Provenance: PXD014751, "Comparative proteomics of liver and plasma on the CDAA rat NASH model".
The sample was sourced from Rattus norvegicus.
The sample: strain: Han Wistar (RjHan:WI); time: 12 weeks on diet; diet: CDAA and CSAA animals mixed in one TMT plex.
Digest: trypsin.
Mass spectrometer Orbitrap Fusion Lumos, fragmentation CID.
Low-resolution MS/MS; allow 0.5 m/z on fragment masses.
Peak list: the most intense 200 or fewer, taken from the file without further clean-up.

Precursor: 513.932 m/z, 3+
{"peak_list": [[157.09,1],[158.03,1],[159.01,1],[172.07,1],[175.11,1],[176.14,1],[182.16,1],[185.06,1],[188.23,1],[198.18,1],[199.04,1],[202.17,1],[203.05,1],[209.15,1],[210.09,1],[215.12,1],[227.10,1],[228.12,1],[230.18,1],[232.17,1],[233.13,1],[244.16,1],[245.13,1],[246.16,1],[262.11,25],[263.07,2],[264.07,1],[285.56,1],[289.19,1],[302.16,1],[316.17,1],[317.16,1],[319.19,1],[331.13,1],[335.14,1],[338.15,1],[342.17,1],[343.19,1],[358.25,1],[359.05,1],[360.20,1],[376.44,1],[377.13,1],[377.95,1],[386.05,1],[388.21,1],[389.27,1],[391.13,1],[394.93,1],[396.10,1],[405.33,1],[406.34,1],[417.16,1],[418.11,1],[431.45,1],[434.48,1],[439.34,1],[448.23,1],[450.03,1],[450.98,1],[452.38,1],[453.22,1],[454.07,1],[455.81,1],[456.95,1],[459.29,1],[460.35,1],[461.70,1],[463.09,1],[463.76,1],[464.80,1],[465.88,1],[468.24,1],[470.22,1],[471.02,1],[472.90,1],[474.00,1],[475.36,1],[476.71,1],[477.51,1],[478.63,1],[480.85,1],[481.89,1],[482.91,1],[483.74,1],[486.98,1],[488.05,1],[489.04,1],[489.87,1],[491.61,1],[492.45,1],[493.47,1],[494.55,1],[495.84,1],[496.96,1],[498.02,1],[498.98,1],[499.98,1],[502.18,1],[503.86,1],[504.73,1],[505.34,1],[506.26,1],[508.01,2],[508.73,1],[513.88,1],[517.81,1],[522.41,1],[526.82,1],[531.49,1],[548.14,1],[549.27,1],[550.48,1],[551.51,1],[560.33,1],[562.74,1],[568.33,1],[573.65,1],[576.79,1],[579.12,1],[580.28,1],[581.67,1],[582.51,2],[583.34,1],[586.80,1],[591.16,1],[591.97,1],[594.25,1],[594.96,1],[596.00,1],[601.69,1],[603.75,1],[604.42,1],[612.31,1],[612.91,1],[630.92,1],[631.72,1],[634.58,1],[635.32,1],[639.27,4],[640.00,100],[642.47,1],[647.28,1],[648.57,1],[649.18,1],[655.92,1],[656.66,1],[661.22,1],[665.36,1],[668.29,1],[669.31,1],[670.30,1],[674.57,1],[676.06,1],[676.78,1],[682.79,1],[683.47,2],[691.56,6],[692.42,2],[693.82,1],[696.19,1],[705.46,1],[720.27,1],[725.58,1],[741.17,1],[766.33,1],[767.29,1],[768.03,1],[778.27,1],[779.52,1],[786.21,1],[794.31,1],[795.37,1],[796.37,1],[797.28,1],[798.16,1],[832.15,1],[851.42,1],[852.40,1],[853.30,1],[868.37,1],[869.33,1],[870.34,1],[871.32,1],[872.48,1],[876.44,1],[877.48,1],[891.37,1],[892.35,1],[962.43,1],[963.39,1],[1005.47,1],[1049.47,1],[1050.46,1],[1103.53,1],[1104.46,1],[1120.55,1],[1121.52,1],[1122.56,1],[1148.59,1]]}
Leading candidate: [+229.1629]-SAC[+57.0215]K[+229.1629]EEDSR (confidence 90%)
Formula: C56[13C]8H108N16[15N]2O23S
Monoisotopic mass: 1538.7765 Da
Intensity explained: 70%
Backbone bonds with an ion: 2 of 8
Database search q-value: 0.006
Source protein: Murinoglobulin 1 like 1 (Mug5, A0A8I5Y1T7)
Residues: 274-282
Measured neutral mass: 1538.774 Da
Stretches of unproven order: S1-E6, S8-R9
Explained peaks: 262.11 = y2, 508.01 = parent-H2O^3, 582.51 = b6^2, 640.00 = b7^2